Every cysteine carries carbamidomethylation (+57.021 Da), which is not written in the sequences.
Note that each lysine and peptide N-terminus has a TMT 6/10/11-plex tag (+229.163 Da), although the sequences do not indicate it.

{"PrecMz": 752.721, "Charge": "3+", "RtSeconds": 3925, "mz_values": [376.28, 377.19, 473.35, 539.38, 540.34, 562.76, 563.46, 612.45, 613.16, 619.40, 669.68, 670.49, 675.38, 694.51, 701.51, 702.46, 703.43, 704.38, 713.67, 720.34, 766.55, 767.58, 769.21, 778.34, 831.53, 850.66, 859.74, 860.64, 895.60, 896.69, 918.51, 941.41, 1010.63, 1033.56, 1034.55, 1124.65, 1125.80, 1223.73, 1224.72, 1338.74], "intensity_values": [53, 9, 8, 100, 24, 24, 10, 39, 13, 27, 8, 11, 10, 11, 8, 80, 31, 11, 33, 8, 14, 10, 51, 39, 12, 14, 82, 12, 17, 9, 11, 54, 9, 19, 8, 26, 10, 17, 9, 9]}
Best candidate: YLLFEDGGVDSEYYK, very high
Modified residues: only the fixed ones
Elemental formula: C100[13C]8H156N18[15N]2O32
Bond coverage: 11 of 14
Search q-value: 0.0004
Measured neutral mass: 2255.141 Da
Stretches of unproven order: Y1-L3
Peak annotations: 376.28 is y1, 377.19 is y1 iso1, 539.38 is y2, 540.34 is y2 iso1, 562.76 is b8^2+, 612.45 is b9^2+, 619.40 is b3, 702.46 is y3, 703.43 is y3 iso1, 713.67 is b11^2+, 766.55 is b4, 769.21 is b12-18^2+, 778.34 is b12^2+, 831.53 is y4, 850.66 is b13-18^2+, 859.74 is b13^2+, 895.60 is b5, 896.69 is b5 iso1, 918.51 is y5, 941.41 is b14^2+, 1010.63 is b6, 1033.56 is y6, 1034.55 is y6 iso1, 1124.65 is b8, 1125.80 is b8 iso1, 1223.73 is b9, 1224.72 is b9 iso1, 1338.74 is b10

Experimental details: Sample species: Pelagomonas calceolata. The digesting enzyme was trypsin. Measured on LTQ Orbitrap Velos (CID). Low-resolution MS/MS; allow 0.5 m/z on fragment masses.